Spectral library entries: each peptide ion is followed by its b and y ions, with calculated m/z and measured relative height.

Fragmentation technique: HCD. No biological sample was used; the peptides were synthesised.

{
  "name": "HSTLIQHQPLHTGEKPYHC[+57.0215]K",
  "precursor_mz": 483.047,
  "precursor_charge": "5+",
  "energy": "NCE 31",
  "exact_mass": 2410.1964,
  "x": [147.1128, 222.6048, 225.0982, 307.1435, 326.1459, 352.6629, 409.2194, 419.5329, 431.5668, 439.2299, 444.2024, 465.2494, 473.2487, 489.5785, 509.7424, 521.7751, 527.2707, 552.3140, 560.2662, 577.9510, 607.2657, 620.6371, 628.7957, 680.3726, 704.3185, 733.8641, 1018.4775],
  "i": [252, 60, 374, 495, 115, 291, 79, 79, 113, 999, 261, 238, 682, 111, 246, 132, 247, 467, 693, 562, 98, 87, 301, 282, 415, 331, 63],
  "ann": ["y1", "y3++", "b2", "y2", "b3", "y5++", "b7++", "y10+++", "b11+++", "b4", "y3", "b12+++", "b8++", "y12+++", "y8++", "b9++", "b14+++", "b5", "y9++", "y14+++", "y4", "y15+++", "y10++", "b6", "y5", "y12++", "y8"]
}

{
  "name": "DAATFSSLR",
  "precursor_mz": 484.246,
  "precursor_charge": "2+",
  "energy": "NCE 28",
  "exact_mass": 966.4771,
  "x": [175.1190, 187.0713, 258.1085, 288.2030, 305.1714, 355.6952, 359.1561, 375.2350, 391.2138, 462.2671, 506.2245, 609.3355, 710.3832, 781.4203, 852.4574],
  "i": [96, 633, 225, 32, 49, 35, 129, 102, 21, 575, 12, 999, 962, 765, 26],
  "ann": ["y1", "b2", "b3", "y2", "y5++", "y6++", "b4", "y3", "y7++", "y4", "b5", "y5", "y6", "y7", "y8"]
}

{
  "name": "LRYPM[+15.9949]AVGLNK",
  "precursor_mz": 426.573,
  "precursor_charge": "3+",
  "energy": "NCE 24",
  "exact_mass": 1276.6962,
  "x": [147.1128, 216.1343, 217.1315, 261.1557, 265.6579, 270.1924, 339.1756, 374.2398, 374.6942, 423.2311, 424.2284, 431.2613, 433.2558, 504.7628, 530.3297, 582.8134, 601.3668, 677.3439, 748.3810, 904.4709],
  "i": [60, 12, 12, 156, 238, 47, 681, 48, 324, 93, 67, 999, 381, 34, 395, 157, 533, 210, 494, 18],
  "ann": ["y1", "y4++", "b3++", "y2", "b4++", "b2", "b5++", "y3", "b6++", "y8++", "b7++", "y4", "b3", "y9++", "y5", "y10++", "y6", "b5", "b6", "b8"]
}

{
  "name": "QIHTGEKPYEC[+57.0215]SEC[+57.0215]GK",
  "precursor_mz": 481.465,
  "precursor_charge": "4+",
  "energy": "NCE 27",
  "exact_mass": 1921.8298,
  "x": [147.1128, 204.1343, 290.6234, 364.1649, 370.6387, 379.2088, 462.8603, 493.2075, 515.5500, 537.2780, 561.2363, 565.2181, 580.2396, 592.2908, 592.9154, 598.9310, 629.2656, 666.3206, 672.3061, 693.7869, 722.2976, 740.2702, 772.8214, 780.3434, 841.3509, 869.3128, 1129.4288],
  "i": [184, 301, 47, 730, 235, 103, 44, 523, 63, 67, 301, 138, 999, 439, 180, 92, 51, 73, 63, 67, 335, 553, 341, 58, 45, 103, 111],
  "ann": ["y1", "y2", "y5++", "y3", "y6++", "b3", "y11+++", "y4", "y13+++", "b5", "y14+++", "y9++", "y5", "b10++", "b15+++", "y15+++", "y10++", "b6", "b11++", "y11++", "y12++", "y6", "y13++", "b13++", "y14++", "y7", "y9"]
}

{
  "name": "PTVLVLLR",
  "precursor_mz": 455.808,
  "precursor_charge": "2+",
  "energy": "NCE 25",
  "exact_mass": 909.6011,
  "x": [175.1190, 199.1077, 288.2030, 298.1761, 401.2871, 407.2815, 411.2602, 500.3555, 510.3286, 613.4396, 712.5080, 813.5557],
  "i": [112, 568, 55, 264, 229, 24, 181, 485, 63, 784, 999, 617],
  "ann": ["y1", "b2", "y2", "b3", "y3", "y7++", "b4", "y4", "b5", "y5", "y6", "y7"]
}

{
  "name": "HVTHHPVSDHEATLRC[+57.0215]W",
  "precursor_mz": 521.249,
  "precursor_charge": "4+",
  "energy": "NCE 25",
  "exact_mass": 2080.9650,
  "x": [205.0972, 237.1346, 306.6537, 338.1823, 355.1801, 365.1278, 368.1840, 383.1846, 403.7025, 404.7143, 426.1988, 449.8778, 468.2238, 475.2412, 483.5604, 490.8980, 505.7438, 521.2551, 536.5843, 536.7533, 573.2888, 574.2732, 582.2706, 612.3001, 615.9532, 626.6323, 634.3130, 637.7828, 638.7945, 648.9760, 687.3170, 709.3528, 735.3607, 735.8433, 804.3728, 806.3978, 935.4404],
  "i": [4, 11, 52, 4, 1, 2, 4, 27, 1, 3, 67, 44, 6, 36, 10, 69, 12, 999, 22, 7, 4, 23, 5, 22, 18, 4, 12, 7, 5, 7, 5, 2, 27, 78, 5, 29, 7],
  "ann": ["y1", "b2", "b5++", "b3", "b6++", "y2", "y5++", "b10+++", "y6++", "b7++", "b11+++", "b12+++", "y7++", "b4", "b13+++", "y12+++", "b9++", "b14+++", "y13+++", "y8++", "b15+++", "b10++", "y14+++", "b5", "y15+++", "b16+++", "y4", "y10++", "b11++", "y16+++", "y11++", "b6", "y5", "y12++", "y13++", "y6", "y7"]
}

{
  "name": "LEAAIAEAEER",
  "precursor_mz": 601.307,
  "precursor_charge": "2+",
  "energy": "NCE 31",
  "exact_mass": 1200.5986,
  "x": [175.1190, 243.1339, 304.1616, 314.1711, 385.2082, 409.2061, 433.2041, 498.2922, 504.2412, 569.3293, 633.2839, 704.3210, 817.4050, 888.4421, 959.4792, 1088.5219],
  "i": [87, 576, 134, 396, 256, 18, 30, 24, 204, 5, 248, 999, 542, 381, 814, 103],
  "ann": ["y1", "b2", "y2", "b3", "b4", "y7++", "y3", "b5", "y4", "b6", "y5", "y6", "y7", "y8", "y9", "y10"]
}